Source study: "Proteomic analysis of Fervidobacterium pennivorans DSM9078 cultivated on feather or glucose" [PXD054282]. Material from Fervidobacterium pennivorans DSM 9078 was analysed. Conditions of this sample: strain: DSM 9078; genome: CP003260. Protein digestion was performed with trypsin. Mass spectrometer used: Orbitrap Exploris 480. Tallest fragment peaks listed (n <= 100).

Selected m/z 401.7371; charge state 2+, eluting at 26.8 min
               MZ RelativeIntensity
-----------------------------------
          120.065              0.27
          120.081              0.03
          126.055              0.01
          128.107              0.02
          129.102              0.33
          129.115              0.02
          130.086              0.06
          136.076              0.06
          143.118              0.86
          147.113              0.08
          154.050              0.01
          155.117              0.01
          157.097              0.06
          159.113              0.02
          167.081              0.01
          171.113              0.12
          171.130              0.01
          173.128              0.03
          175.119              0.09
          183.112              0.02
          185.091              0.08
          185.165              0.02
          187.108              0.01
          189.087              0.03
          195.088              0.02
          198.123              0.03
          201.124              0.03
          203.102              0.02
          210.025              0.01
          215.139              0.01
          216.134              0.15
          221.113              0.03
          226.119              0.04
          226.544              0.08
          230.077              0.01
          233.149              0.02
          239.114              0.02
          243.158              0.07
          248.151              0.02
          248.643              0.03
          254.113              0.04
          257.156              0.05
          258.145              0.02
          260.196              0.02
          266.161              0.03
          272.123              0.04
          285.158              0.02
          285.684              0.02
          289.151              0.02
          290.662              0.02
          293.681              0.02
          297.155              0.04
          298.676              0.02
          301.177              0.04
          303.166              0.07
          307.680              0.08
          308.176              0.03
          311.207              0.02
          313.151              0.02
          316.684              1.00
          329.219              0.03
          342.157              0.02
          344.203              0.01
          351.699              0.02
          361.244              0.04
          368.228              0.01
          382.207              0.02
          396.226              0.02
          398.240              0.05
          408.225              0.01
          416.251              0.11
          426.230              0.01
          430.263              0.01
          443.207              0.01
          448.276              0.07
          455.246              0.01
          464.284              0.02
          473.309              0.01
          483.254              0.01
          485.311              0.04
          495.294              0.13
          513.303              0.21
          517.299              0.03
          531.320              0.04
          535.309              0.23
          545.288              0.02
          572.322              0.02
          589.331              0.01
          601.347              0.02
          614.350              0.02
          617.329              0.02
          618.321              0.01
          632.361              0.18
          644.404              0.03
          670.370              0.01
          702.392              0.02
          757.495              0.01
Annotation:
- 120.065: y1
- 233.149: y2
- 361.244: y3
- 448.276: y4
- 535.309: y5
- 632.361: y6
- 316.684: y6++
- 171.113: b2
- 215.139: y2-H2O
- 430.263: y4-H2O
- 517.299: y5-H2O
- 614.350: y6-H2O
- 307.680: y6-H2O++
- 143.118: a2
- 157.097: int. PS-CO
- 167.081: int. PS-H2O
- 185.091: int. PS
- 198.123: int. SK-H2O
- 216.134: int. SK
- 254.113: int. PSS-H2O
- 272.123: int. PSS
- 285.158: int. SSK-H2O
- 303.166: int. SSK
- 311.207: int. SKL-H2O
- 329.219: int. SKL
- 416.251: int. SSKL
- 513.303: int. PSSKL
Assignment: GIPSSKLT
P(correct): 99%
Runners-up: none
Molecular formula: C35H63N9O12
Monoisotopic mass: 801.4596 Da
Precursor mass error: +0.0 ppm
Intensity explained: 64%
Cleavages seen: 6 of 7
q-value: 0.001
Protein match: Serine-pyruvate aminotransferase/archaeal aspartate aminotransferase (Ferpe_0342, H9UAE0)
Position in protein: 300-307
Measured neutral mass: 801.460 Da
Termini: one end was not made by the enzyme